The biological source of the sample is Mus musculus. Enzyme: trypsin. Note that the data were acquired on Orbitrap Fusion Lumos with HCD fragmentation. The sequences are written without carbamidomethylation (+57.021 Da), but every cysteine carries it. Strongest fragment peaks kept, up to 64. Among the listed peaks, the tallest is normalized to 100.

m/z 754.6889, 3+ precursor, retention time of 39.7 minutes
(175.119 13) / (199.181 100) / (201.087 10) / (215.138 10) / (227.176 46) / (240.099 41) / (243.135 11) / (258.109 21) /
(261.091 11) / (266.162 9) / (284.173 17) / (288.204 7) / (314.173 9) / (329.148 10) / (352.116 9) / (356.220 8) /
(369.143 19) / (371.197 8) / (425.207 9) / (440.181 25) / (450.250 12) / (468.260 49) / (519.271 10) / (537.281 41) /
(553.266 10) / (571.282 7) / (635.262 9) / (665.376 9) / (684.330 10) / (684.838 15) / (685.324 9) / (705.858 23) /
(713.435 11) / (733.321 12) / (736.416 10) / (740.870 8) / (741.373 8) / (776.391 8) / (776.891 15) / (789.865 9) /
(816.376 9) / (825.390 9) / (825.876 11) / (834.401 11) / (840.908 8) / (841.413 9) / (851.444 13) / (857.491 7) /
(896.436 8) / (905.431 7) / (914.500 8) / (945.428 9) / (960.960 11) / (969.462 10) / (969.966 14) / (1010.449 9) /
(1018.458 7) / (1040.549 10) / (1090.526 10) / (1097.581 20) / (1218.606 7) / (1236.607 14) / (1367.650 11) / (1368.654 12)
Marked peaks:
a2 199.181
y4 468.260
b2 227.176
internal EQ-H2O 240.099
y5-H3PO4 537.281
internal EQ 258.109
y2 284.173
y12-H3PO4++ iso1 684.838
y11-H3PO4 1236.607
y17-H3PO4++ iso1 969.966
y8-H3PO4 851.444
y4-H2O 450.250
y12++ 733.321
y12-H3PO4 iso1 1368.654
y12-H3PO4 1367.650
internal LE 243.135
internal ME 261.091
y7 834.401
y17-H3PO4++ 969.462
y7-H3PO4 736.416
y12-H3PO4++ 684.330
internal QEA 329.148
internal EA 201.087
y15-H3PO4++ iso1 841.413
internal EAL 314.173
y6-H3PO4 665.376
y14++ 825.390
y16-NH3++ 945.428
y5 635.262
y2-H2O 266.162
y7-H2O 816.376
y13++ 789.865
y3 371.197
y13-H3PO4++ iso1 741.373
y13-H3PO4++ 740.870
y14-H3PO4++ 776.391
b3 356.220
y15-H3PO4++ 840.908
y17++ 1018.458
Rank 1: LLEQEALMEQQDAKS(+79.97)PSHK
Probability correct: 90%
Next best: LLEQEALMEQQDAKSPS(+79.97)HK (confidence 10%)
Too few site-determining ions to place the modification firmly.
Modifications: phosphorylation on S15 | Calculated monoisotopic mass: 2261.0399 Da | Bond coverage: 10 of 18 | Protein: Formin-like protein 2 (Fmnl2, A2APV2) | Measured neutral mass: 2261.045 Da